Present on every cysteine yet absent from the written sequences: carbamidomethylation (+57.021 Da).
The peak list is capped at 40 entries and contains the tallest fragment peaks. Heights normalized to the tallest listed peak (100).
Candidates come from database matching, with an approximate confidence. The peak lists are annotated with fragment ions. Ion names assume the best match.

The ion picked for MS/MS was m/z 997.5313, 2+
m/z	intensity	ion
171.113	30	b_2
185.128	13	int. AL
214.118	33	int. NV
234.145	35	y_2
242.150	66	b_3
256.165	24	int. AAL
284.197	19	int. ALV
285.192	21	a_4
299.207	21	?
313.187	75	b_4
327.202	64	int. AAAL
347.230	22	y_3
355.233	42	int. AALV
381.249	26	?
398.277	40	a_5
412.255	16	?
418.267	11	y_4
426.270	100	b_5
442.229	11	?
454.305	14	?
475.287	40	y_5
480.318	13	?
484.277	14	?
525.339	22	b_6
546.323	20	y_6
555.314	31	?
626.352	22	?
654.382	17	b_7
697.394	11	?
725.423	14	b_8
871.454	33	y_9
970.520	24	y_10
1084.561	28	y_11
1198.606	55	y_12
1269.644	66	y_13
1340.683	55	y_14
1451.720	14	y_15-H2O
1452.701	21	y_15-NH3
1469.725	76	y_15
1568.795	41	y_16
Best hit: VAAALVEAANNVD(-h2o)DLAGALSK
Match confidence: low, 45%
Could also be: VAAALVEAANNVDD(-h2o)LAGALSK [low, 45%]
These differ only in where the modification sits.
Measured neutral mass: 1993.048 Da

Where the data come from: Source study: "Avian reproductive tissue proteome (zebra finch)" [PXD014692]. Material from Taeniopygia guttata was analysed. Conditions of this sample: run type: fraction series; extract: RIPA buffer protein extract, SDS-PAGE in-gel tryptic digest. Proteolytic enzyme: trypsin. Acquired on Q Exactive with HCD.